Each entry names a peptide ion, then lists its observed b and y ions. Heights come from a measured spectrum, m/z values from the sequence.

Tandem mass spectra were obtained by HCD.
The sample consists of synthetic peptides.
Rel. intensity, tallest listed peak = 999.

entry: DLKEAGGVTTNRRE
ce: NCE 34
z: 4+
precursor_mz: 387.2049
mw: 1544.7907
peak_list:
- [671.336, 34, "b7"]
- [659.347, 43, "y12²⁺"]
- [595.300, 278, "y11²⁺"]
- [574.306, 10, "y4"]
- [557.293, 127, "b5"]
- [530.778, 318, "y10²⁺"]
- [495.260, 439, "y9²⁺"]
- [486.753, 24, "b10²⁺"]
- [486.256, 153, "b4"]
- [466.749, 369, "y8²⁺"]
- [439.901, 35, "y12³⁺"]
- [438.238, 216, "y7²⁺"]
- [388.704, 999, "y6²⁺"]
- [357.213, 26, "b3"]
- [338.180, 104, "y5²⁺"]
- [304.162, 30, "y2"]
- [287.656, 19, "y4²⁺"]
- [279.150, 10, "b5²⁺"]
- [229.118, 34, "b2"]
- [148.060, 63, "y1"]

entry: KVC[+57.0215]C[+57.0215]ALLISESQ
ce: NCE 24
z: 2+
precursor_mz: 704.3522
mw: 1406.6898
peak_list:
- [1261.628, 161, "b11"]
- [1174.596, 169, "b10"]
- [1045.553, 91, "b9"]
- [958.521, 509, "b8"]
- [845.437, 266, "b7"]
- [732.353, 152, "b6"]
- [676.351, 162, "y6"]
- [631.318, 92, "b11²⁺"]
- [563.267, 149, "y5"]
- [523.280, 46, "b9²⁺"]
- [479.764, 61, "b8²⁺"]
- [450.183, 369, "y4"]
- [423.222, 30, "b7²⁺"]
- [363.151, 60, "y3"]
- [234.108, 559, "y2"]
- [147.076, 999, "y1"]

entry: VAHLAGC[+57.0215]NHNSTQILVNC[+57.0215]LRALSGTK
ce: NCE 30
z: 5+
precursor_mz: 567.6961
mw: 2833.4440
peak_list:
- [1119.594, 55, "y10"]
- [1005.551, 26, "y9"]
- [752.360, 145, "b14²⁺"]
- [722.919, 253, "y13²⁺"]
- [695.818, 539, "b13²⁺"]
- [666.377, 814, "y12²⁺"]
- [631.788, 210, "b12²⁺"]
- [609.835, 999, "y11²⁺"]
- [581.265, 107, "b11²⁺"]
- [576.335, 35, "y6"]
- [560.301, 573, "y10²⁺"]
- [537.749, 103, "b10²⁺"]
- [503.279, 53, "y9²⁺"]
- [492.293, 70, "b5"]
- [482.282, 21, "y13³⁺"]
- [421.256, 117, "b4"]
- [392.214, 57, "y4"]
- [308.172, 195, "b3"]
- [305.182, 17, "y3"]
- [171.113, 71, "b2"]
- [147.113, 151, "y1"]

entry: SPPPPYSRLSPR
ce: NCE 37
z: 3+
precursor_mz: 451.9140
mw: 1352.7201
peak_list:
- [1072.590, 62, "y9"]
- [975.537, 126, "y8"]
- [585.325, 686, "y10²⁺"]
- [536.799, 999, "y9²⁺"]
- [488.272, 420, "y8²⁺"]
- [472.288, 27, "y4"]
- [439.746, 26, "y7²⁺"]
- [358.214, 28, "y6²⁺"]
- [272.172, 23, "y2"]
- [185.092, 178, "b2"]
- [175.119, 203, "y1"]

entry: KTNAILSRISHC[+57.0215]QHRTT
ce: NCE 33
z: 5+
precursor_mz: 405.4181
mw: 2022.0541
peak_list:
- [802.362, 101, "y6"]
- [748.381, 69, "y12²⁺"]
- [691.839, 111, "y11²⁺"]
- [648.323, 13, "y10²⁺"]
- [642.332, 127, "y5"]
- [570.272, 27, "y9²⁺"]
- [536.951, 65, "y13³⁺"]
- [528.314, 27, "b5"]
- [514.273, 191, "y4"]
- [513.730, 34, "y8²⁺"]
- [499.256, 999, "y12³⁺"]
- [470.214, 46, "y7²⁺"]
- [461.562, 262, "y11³⁺"]
- [432.551, 9, "y10³⁺"]
- [415.230, 405, "b4"]
- [401.685, 141, "y6²⁺"]
- [377.214, 103, "y3"]
- [344.193, 114, "b3"]
- [257.640, 23, "y4²⁺"]
- [230.150, 53, "b2"]
- [120.066, 90, "y1"]

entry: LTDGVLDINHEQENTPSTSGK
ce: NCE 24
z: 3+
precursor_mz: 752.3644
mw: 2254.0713
peak_list:
- [1428.635, 8, "y13"]
- [1314.592, 10, "y12"]
- [1177.533, 13, "y11"]
- [1048.491, 18, "y10"]
- [1020.977, 999, "y19²⁺"]
- [963.464, 270, "y18²⁺"]
- [941.494, 6, "b9"]
- [934.953, 67, "y17²⁺"]
- [920.432, 24, "y9"]
- [885.419, 619, "y16²⁺"]
- [840.397, 11, "b15²⁺"]
- [828.877, 217, "y15²⁺"]
- [791.389, 30, "y8"]
- [771.363, 83, "y14²⁺"]
- [732.852, 10, "b13²⁺"]
- [714.821, 52, "y13²⁺"]
- [714.367, 7, "b7"]
- [677.346, 26, "y7"]
- [657.800, 28, "y12²⁺"]
- [604.301, 4, "b11²⁺"]
- [599.340, 16, "b6"]
- [576.299, 105, "y6"]
- [486.256, 66, "b5"]
- [479.246, 7, "y5"]
- [392.214, 11, "y4"]
- [387.187, 64, "b4"]
- [330.166, 125, "b3"]
- [291.166, 27, "y3"]
- [215.139, 357, "b2"]
- [204.134, 19, "y2"]
- [147.113, 12, "y1"]

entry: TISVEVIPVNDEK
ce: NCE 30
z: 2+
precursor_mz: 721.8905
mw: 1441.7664
peak_list:
- [1228.642, 372, "y11"]
- [1141.610, 81, "y10"]
- [1042.542, 314, "y9"]
- [913.499, 237, "y8"]
- [814.430, 339, "y7"]
- [701.346, 999, "y6"]
- [629.350, 41, "b6"]
- [604.294, 13, "y5"]
- [530.282, 58, "b5"]
- [505.225, 81, "y4"]
- [401.239, 12, "b4"]
- [391.182, 17, "y3"]
- [351.177, 21, "y6²⁺"]
- [302.171, 144, "b3"]
- [276.155, 10, "y2"]
- [215.139, 273, "b2"]
- [147.113, 7, "y1"]

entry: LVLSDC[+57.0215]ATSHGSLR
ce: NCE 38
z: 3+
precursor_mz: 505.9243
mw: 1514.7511
peak_list:
- [1190.522, 210, "y11"]
- [1103.490, 197, "y10"]
- [988.463, 292, "y9"]
- [828.432, 706, "y8"]
- [757.395, 999, "y7"]
- [656.347, 781, "y6"]
- [652.307, 131, "y12²⁺"]
- [595.765, 357, "y11²⁺"]
- [569.315, 522, "y5"]
- [552.249, 201, "y10²⁺"]
- [494.735, 350, "y9²⁺"]
- [432.257, 633, "y4"]
- [414.720, 79, "y8²⁺"]
- [379.201, 131, "y7²⁺"]
- [375.235, 89, "y3"]
- [328.677, 49, "y6²⁺"]
- [288.203, 71, "y2"]
- [285.161, 94, "y5²⁺"]
- [213.160, 573, "b2"]
- [175.119, 372, "y1"]

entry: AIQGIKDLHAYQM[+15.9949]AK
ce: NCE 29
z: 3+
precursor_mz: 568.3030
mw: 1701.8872
peak_list:
- [1220.609, 22, "y10"]
- [1092.514, 59, "y9"]
- [977.487, 61, "y8"]
- [864.403, 120, "y7"]
- [839.499, 127, "b8"]
- [778.898, 51, "b14²⁺"]
- [759.890, 668, "y13²⁺"]
- [743.380, 62, "b13²⁺"]
- [726.414, 610, "b7"]
- [695.861, 999, "y12²⁺"]
- [669.862, 55, "b12²⁺"]
- [667.350, 113, "y11²⁺"]
- [656.307, 253, "y5"]
- [610.808, 217, "y10²⁺"]
- [605.833, 26, "b11²⁺"]
- [546.761, 79, "y9²⁺"]
- [524.301, 134, "b10²⁺"]
- [493.244, 66, "y4"]
- [489.247, 800, "y8²⁺"]
- [488.782, 229, "b9²⁺"]
- [483.293, 55, "b5"]
- [432.705, 243, "y7²⁺"]
- [370.208, 108, "b4"]
- [365.185, 55, "y3"]
- [313.187, 146, "b3"]
- [218.150, 52, "y2"]
- [185.128, 372, "b2"]
- [147.113, 158, "y1"]

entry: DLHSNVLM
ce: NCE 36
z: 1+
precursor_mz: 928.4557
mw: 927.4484
peak_list:
- [813.429, 8, "y7"]
- [779.405, 69, "b7"]
- [700.345, 60, "y6"]
- [666.321, 446, "b6"]
- [567.252, 456, "b5"]
- [453.209, 332, "b4"]
- [366.177, 999, "b3"]
- [263.142, 23, "y2"]
- [229.118, 10, "b2"]
- [150.058, 13, "y1"]

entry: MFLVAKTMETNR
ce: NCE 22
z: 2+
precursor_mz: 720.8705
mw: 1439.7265
peak_list:
- [1162.625, 195, "y10"]
- [1051.531, 120, "b9"]
- [1049.541, 336, "y9"]
- [950.472, 999, "y8"]
- [879.435, 625, "y7"]
- [751.340, 823, "y6"]
- [650.293, 213, "y5"]
- [581.816, 748, "y10²⁺"]
- [562.306, 249, "b5"]
- [525.274, 377, "y9²⁺"]
- [519.252, 133, "y4"]
- [491.269, 254, "b4"]
- [392.200, 472, "b3"]
- [279.116, 393, "b2"]
- [175.119, 129, "y1"]